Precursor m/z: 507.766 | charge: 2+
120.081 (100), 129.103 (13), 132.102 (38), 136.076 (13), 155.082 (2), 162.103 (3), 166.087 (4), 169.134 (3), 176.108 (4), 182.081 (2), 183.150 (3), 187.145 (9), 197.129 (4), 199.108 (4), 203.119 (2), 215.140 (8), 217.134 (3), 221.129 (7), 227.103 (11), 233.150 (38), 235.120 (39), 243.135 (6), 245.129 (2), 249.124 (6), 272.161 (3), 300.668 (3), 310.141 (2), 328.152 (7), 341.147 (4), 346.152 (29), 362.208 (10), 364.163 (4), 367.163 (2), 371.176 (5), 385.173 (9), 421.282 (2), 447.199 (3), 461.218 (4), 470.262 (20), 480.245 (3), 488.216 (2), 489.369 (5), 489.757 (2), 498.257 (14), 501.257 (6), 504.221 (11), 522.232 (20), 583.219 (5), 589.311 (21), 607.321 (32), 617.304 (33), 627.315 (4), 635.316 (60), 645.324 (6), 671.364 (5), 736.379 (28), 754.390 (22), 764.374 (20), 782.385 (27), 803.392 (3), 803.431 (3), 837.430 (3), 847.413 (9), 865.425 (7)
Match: HPETGLFTL
ID confidence: high
Next best: none in contention
Formula: C47H71N11O14
Calculated mass: 1013.5182 Da
Explained intensity: 73%
Bonds covered: 6 of 8
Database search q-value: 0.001
Source protein: Advanced glycosylation end product-specific receptor (AGER, Q15109)
Position in protein: 180-188
Protein's organism: Homo sapiens
Order not fixed by the main ion series: H1-P2, T4-G5
Interpreted peaks: 120.08 [F immonium]; 132.10 [y_1]; 199.11 [internal PE-CO]; 215.14 [y_2-H2O]; 221.13 [internal FT-CO]; 227.10 [internal PE]; 233.15 [y_2]; 235.12 [b_2]; 249.12 [internal FT]; 272.16 [internal TGL]; 310.14 [internal PET-H2O]; 328.15 [internal PET]; 346.15 [b_3-H2O]; 362.21 [y_3-H2O]; 364.16 [b_3]; 385.17 [internal PETG]; 447.20 [b_4-H2O]; 498.26 [internal PETGL]; 504.22 [b_5-H2O]; 522.23 [b_5]; 607.32 [a_6]; 617.30 [b_6-H2O]; 635.32 [b_6]; 645.32 [internal PETGLF]; 754.39 [a_7]; 764.37 [b_7-H2O]; 782.39 [b_7]; 865.43 [b_8-H2O]

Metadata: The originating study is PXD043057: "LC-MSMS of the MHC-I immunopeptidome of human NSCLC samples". Sample origin: Homo sapiens. Recorded for this sample: material: lung tumor tissue; clinical group: non-small cell lung carcinoma; extract: MHC class I immunoprecipitation (W6/32), eluted peptides. No enzymatic digestion preceded the measurement of these peptides. These spectra were measured on orbitrap.